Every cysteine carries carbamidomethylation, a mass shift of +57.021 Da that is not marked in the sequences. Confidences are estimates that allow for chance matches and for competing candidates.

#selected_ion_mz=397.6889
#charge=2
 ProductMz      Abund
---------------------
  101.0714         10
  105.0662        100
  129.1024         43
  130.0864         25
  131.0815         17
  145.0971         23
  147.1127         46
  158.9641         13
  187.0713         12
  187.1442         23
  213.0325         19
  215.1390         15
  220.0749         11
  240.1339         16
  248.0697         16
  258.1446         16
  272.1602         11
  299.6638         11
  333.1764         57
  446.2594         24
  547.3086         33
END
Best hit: SCTLGEK
Reliability: high
Modified residues: only the fixed ones
Elemental formula: C31H55N9O13S
Theoretical neutral mass: 793.3640 Da
Error: -1.0 ppm
Matched intensity: 61%
Backbone bonds with an ion: 4 of 6
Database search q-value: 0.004
Observed mass: 793.363 Da
Cleavage: one end was not made by the enzyme
Peaks accounted for: y1-H2O 129.1024, y1-NH3 130.0864, y1 147.1127, internal GE 187.0713, internal TL-CO 187.1442, internal TL 215.1390, a2 220.0749, b2 248.0697, y2-H2O 258.1446, internal TLG 272.1602, y3 333.1764, y4 446.2594, y5 547.3086

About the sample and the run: The sample is from Rattus norvegicus. For digestion, trypsin was used.